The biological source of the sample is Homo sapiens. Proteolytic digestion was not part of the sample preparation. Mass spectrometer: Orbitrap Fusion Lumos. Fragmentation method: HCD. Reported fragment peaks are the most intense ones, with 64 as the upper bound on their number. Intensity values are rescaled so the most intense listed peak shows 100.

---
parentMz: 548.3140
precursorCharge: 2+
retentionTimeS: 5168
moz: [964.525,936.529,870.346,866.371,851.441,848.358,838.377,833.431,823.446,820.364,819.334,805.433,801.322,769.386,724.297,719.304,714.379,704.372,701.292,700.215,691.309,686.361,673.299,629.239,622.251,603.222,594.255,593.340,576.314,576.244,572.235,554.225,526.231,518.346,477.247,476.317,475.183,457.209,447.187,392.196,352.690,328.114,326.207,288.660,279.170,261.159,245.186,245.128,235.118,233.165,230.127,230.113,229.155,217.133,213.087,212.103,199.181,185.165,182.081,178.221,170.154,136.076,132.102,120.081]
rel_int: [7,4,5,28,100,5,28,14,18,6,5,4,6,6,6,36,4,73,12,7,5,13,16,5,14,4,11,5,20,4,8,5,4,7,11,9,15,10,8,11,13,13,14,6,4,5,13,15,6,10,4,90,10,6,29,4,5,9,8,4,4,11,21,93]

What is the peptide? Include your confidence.
#1 HPEIVQFLL (secure, 99%)

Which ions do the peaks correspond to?
y1	132.102
y2	245.186
b2	235.118
b4	477.247
b5	576.314
b5++	288.660
b6	704.372
b6++	352.690
b7	851.441
b8	964.525
b6-H2O	686.361
b7-H2O	833.431
a7	823.446
a8	936.529
FL-CO internal	233.165
FL internal	261.159
PEIVQF internal	714.379
immonium F	120.081

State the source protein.
NAD-capped RNA hydrolase NUDT12 (NUDT12, Q9BQG2), residues 58 to 66.

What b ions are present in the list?
b2, b4, b5, b6, b7 and b8.